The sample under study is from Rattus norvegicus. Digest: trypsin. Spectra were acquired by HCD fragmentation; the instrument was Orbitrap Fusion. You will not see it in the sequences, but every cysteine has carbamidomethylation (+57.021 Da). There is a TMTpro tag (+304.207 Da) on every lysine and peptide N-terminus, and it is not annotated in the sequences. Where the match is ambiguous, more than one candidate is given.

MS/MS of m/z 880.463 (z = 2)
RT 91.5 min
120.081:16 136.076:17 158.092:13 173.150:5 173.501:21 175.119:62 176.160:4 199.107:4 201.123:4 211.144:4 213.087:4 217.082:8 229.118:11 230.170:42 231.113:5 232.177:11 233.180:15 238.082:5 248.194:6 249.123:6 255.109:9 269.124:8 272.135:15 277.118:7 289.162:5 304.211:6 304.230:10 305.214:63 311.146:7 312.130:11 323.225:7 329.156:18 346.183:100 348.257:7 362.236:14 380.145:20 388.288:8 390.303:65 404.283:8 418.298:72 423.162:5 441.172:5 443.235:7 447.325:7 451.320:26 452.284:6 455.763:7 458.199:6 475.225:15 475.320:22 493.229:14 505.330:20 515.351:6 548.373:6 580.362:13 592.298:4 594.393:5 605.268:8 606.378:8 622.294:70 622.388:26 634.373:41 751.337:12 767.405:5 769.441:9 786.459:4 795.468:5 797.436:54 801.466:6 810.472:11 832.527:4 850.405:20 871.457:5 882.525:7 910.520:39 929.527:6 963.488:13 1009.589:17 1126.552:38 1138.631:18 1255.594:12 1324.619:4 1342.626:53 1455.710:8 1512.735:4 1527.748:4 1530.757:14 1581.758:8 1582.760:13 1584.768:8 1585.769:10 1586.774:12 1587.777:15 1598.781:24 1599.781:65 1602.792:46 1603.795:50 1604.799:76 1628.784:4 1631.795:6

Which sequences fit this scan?
ISEYIVEFEGNR
Match confidence: high

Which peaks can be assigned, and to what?
120.081  F immonium
136.076  Y immonium
158.092  y1-NH3
175.119  y1
201.123  int(VE-CO)
217.082  int(SE)
229.118  int(VE)
249.123  int(EF-CO)
272.135  y2-NH3
277.118  int(EF)
289.162  y2
305.214  intact tag
329.156  y3-NH3
346.183  y3
380.145  int(SEY)
390.303  a1
418.298  b1
458.199  y4-NH3
475.225  y4
493.229  int(SEYI)
505.330  b2
605.268  y5-NH3
606.378  a3
622.294  y5
634.373  b3
751.337  y6
769.441  a4
797.436  b4
850.405  y7
871.457  prec-H2O^2+
882.525  a5
910.520  b5
963.488  y8
1009.589  b6
1126.552  y9
1138.631  b7
1255.594  y10
1324.619  y11-H2O
1342.626  y11

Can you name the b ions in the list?
b1, b2, b3, b4, b5, b6 and b7.